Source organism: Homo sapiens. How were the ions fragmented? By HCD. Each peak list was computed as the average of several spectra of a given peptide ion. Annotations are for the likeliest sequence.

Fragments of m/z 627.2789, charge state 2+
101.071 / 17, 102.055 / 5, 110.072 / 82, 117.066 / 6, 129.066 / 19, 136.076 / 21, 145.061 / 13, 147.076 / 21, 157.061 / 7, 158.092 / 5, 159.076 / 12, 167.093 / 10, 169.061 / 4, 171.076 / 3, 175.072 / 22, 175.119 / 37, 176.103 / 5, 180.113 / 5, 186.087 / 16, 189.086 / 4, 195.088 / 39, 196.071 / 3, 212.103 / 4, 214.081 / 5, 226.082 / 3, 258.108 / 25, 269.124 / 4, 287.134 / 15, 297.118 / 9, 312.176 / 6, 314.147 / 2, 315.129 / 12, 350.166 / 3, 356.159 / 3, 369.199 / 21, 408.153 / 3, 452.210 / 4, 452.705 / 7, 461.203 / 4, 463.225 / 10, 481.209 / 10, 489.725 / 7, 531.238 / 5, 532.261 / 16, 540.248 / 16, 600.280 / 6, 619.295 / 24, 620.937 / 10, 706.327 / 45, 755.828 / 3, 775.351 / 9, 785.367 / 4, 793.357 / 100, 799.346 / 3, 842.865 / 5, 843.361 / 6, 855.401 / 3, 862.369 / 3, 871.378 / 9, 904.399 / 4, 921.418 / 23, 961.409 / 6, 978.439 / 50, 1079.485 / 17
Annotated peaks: 175.119 (y1); 312.176 (y2); 369.199 (y3); 532.261 (y4); 619.295 (y5); 706.327 (y6); 793.357 (y7); 921.418 (y8); 978.439 (y9); 489.725 (y9^2); 1079.485 (y10); 540.248 (y10^2); 175.072 (b2); 461.203 (b5); 158.092 (y1-NH3); 775.351 (y7-H2O); 904.399 (y8-NH3); 452.210 (y8-H2O^2); 452.705 (y8-NH3^2); 961.409 (y9-NH3); 481.209 (y9-NH3^2); 157.061 (b2-H2O); 258.108 (b3-H2O); 315.129 (b4-H2O); 147.076 (a2); 159.076 (internal TG); 167.093 (internal GH-CO); 171.076 (internal ST-H2O); 186.087 (internal GQ); 189.086 (internal ST); 195.088 (internal GH); 269.124 (internal TGQ-H2O); 287.134 (internal TGQ); 101.071 (immonium Q); 110.072 (immonium H); 136.076 (immonium Y)
Candidates:
#1 SSTGQSSSYGHR, probability 99%
Molecular formula: C49H76N18O21; Calculated monoisotopic mass: 1252.5432 Da; Share of listed intensity explained: 82%; Species: Homo sapiens; Residues whose order the peaks leave open: none